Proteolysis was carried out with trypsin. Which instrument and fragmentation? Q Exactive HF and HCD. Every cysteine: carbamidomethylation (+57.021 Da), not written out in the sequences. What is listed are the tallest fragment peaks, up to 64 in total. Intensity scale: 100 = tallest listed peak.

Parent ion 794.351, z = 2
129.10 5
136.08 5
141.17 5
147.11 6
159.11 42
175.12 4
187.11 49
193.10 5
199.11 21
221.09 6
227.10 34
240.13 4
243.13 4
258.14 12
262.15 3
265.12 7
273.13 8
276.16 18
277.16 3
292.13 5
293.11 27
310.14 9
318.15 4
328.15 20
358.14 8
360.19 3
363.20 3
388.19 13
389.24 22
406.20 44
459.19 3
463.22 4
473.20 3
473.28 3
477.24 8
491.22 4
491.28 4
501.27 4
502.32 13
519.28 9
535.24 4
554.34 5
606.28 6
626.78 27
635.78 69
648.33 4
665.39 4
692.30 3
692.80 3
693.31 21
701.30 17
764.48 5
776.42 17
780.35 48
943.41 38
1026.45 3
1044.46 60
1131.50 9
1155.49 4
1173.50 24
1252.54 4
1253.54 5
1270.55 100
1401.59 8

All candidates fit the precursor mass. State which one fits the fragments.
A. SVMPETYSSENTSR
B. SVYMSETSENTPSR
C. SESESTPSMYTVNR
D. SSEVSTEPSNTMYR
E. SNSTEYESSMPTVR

Chosen: A (SVMPETYSSENTSR). b and y ions matched: 16 for A, 5 for B, 1 for C, 1 for D and 1 for E.

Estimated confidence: firm
Annotated peaks:
1270.55 → y11
635.78 → y11^2
1044.46 → y9
187.11 → b2
780.35 → y7
159.11 → a2
943.41 → y8
227.10 → internal PE
626.78 → y11-H2O^2
1173.50 → y10
693.31 → y6
199.11 → internal PE-CO
328.15 → internal PET
701.30 → y12^2
310.14 → internal PET-H2O
477.24 → y4
358.14 → internal MPE
1401.59 → y12
265.12 → internal TY
606.28 → y5
136.08 → imm(Y)
1253.54 → y11-NH3
1155.49 → y10-H2O
1252.54 → y11-H2O
318.15 → b3
175.12 → y1
262.15 → y2
692.80 → y12-H2O^2 13C
692.30 → y12-H2O^2
1026.45 → y9-H2O
459.19 → internal MPET
363.20 → y3